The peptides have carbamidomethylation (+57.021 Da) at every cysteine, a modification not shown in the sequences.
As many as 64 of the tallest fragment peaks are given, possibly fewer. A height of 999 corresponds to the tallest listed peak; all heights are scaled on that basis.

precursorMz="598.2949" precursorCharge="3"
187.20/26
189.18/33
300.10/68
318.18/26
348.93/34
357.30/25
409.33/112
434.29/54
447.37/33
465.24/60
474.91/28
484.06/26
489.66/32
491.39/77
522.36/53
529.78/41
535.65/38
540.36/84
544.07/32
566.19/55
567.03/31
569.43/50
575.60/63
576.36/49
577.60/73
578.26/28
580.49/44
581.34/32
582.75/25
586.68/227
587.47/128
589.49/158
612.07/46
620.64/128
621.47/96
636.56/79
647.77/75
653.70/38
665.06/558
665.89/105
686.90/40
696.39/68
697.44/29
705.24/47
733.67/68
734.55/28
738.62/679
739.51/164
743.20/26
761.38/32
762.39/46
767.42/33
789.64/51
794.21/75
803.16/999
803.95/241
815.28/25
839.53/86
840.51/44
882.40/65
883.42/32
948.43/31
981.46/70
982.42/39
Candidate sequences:
  STEFGVESFIVGMPHR | 99%
Elemental formula: C80H121N21O24S | Precursor mass error: +0.8 ppm | Bonds covered: 8 of 15 | Residues whose order the peaks leave open: S1-T2, E7-I10, V11-G12, P14-R16
Peak assignments:
189.18: b(2)
318.18: b(3)
409.33: y(3)
465.24: b(4)
540.36: y(4)
586.68: y(10)(2+)
636.56: y(11)(2+)
665.06: y(12)(2+)
696.39: y(6)
697.44: y(6) M+1
738.62: y(13)(2+)
803.16: y(14)(2+)

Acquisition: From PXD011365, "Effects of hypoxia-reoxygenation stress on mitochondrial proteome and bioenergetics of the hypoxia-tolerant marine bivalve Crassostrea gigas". Sample source (organism): Magallana gigas. Recorded for this sample: material: gill mitochondria; extract: phosphoprotein-enriched mitochondrial proteins. Protease used: trypsin. Fragment m/z values are accurate only to about 0.5.